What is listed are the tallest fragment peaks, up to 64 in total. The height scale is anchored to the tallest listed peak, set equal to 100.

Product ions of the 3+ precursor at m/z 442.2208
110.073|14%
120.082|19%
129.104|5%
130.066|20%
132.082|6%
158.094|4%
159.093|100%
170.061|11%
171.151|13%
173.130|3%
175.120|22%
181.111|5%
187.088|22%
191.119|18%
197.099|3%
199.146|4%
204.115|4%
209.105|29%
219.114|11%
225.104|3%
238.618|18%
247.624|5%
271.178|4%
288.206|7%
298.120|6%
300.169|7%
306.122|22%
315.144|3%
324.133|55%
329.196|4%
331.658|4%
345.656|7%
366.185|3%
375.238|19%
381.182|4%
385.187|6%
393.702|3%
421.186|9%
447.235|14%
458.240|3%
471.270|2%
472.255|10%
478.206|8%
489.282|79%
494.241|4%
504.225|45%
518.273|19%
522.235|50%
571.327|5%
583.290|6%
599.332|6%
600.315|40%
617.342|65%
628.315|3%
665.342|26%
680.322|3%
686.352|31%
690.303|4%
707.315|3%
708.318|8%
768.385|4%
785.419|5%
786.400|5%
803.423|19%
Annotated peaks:
ion	m/z
y1 +R	175.12
y2 +I	288.21
y3 +S	375.24
y4 +N	489.28
y5 +Q	617.34
y6 +W	803.42
b2 +HA	209.11
b3 +D	324.13
b4 +P	421.19
b5 +T	522.24
b6 +W	708.32
y1-NH3	158.09
y2-NH3	271.18
y4-H2O	471.27
y4-NH3	472.26
y5-H2O	599.33
y5-NH3	600.32
y5-H2O++	300.17
y6-H2O	785.42
y6-NH3	786.40
y6-NH3++	393.70
b3-H2O	306.12
b5-H2O	504.23
b6-H2O	690.30
b6-H2O++	345.66
a2	181.11
a5	494.24
a6	680.32
Imm-H	110.07
Imm-W	159.09
Call: HADPTWQNSIR (almost certain)
Modified residues: none | Elemental formula: C57H85N19O18 | Calculated monoisotopic mass: 1323.6320 Da | Species: Homo sapiens | Neutral mass: 1323.641 Da | Order not shown by the fragments: H1-A2

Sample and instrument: Sample from Homo sapiens. Digestion protease: trypsin. Precursor fragmentation: HCD.